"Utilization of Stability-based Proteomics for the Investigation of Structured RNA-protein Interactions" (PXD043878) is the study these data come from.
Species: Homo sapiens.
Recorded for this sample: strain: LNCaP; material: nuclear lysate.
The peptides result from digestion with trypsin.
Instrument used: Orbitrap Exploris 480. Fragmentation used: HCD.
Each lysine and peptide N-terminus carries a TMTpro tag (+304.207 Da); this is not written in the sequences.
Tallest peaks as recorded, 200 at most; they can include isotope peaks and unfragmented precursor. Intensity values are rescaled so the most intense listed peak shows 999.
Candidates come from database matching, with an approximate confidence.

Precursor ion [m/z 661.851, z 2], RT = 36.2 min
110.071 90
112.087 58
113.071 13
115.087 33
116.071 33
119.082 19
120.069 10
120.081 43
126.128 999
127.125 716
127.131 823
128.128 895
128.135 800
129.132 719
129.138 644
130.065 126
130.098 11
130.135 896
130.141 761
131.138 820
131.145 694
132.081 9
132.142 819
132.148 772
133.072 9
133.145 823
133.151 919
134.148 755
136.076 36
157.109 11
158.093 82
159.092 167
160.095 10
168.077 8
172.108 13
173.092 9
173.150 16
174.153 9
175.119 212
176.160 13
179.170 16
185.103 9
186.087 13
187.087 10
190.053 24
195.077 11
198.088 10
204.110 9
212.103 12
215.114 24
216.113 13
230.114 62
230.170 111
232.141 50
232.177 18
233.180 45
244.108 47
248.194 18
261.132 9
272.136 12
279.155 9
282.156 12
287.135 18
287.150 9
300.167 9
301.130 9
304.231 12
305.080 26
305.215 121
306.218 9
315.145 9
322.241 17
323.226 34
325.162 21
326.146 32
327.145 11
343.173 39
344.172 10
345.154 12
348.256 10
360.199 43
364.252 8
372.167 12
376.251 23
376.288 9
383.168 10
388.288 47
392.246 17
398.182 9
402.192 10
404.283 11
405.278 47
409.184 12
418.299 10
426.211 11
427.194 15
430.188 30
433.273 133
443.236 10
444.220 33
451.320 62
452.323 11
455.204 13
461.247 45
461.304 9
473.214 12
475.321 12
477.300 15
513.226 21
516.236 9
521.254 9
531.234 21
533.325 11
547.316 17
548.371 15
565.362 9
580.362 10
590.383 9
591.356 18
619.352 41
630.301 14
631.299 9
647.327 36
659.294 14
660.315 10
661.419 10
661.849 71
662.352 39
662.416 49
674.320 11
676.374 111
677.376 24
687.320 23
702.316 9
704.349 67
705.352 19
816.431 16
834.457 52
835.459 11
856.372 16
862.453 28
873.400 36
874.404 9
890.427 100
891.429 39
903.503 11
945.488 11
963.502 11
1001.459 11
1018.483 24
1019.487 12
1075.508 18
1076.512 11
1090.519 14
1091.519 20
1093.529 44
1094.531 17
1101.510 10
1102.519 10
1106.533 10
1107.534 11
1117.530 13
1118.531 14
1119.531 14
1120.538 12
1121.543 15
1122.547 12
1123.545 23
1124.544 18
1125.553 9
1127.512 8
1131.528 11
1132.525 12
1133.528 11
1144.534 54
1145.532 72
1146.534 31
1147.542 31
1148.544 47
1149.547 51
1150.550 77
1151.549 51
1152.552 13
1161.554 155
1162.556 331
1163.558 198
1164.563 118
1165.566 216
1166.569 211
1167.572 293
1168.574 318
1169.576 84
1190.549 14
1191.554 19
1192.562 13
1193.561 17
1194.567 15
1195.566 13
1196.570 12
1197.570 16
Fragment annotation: 126.128 tag reporter, 133.151 tag reporter, 130.135 tag reporter, 128.128 tag reporter, 133.145 tag reporter, 127.131 tag reporter, 131.138 tag reporter, 132.142 tag reporter, 128.135 tag reporter, 132.148 tag reporter, 130.141 tag reporter, 134.148 tag reporter, 129.132 tag reporter, 127.125 tag reporter, 131.145 tag reporter, 129.138 tag reporter, 175.119 y1, 159.092 imm. W, 433.273 b1, 305.215 whole tag, 676.374 b3, 890.427 y7, 158.093 y1-NH3, 661.849 precursor(2+), 704.349 y6, 112.087 imm. R-NH3, 834.457 a4, 232.141 y2, 405.278 a1, 461.247 y4, 360.199 y3, 619.352 b2, 662.352 precursor(2+) M+1, 343.173 y3-NH3, 891.429 y7 M+1, 873.400 y7-NH3, 647.327 y5, 444.220 y4-NH3, 430.188 int. WGW, 862.453 b4, 215.114 y2-NH3, 677.376 b3 M+1, 687.320 y6-NH3, 531.234 int. WGWT, 705.352 y6 M+1, 287.135 int. TQG, 591.356 a2, 630.301 y5-NH3, 345.154 int. GWT, 473.214 int. GWTQ, 157.109 y1-H2O, 327.145 int. GWT-H2O, 963.502 b5, 945.488 b5-H2O, 835.459 a4 M+1, 443.236 y4-H2O, 160.095 imm. W M+1, 874.404 y7-NH3 M+1, 306.218 whole tag M+1, 631.299 y5-NH3 M+1
ID: QWGWTQGR
Certainty: near certain
Molecular formula: C54[13C]7H88N16[15N]2O15; Theoretical neutral mass: 1321.6852 Da; Bonds covered: 7 of 7; From protein: Large ribosomal subunit protein uL22 (RPL17, P18621); Organism: Homo sapiens; Residues the ladder does not order: none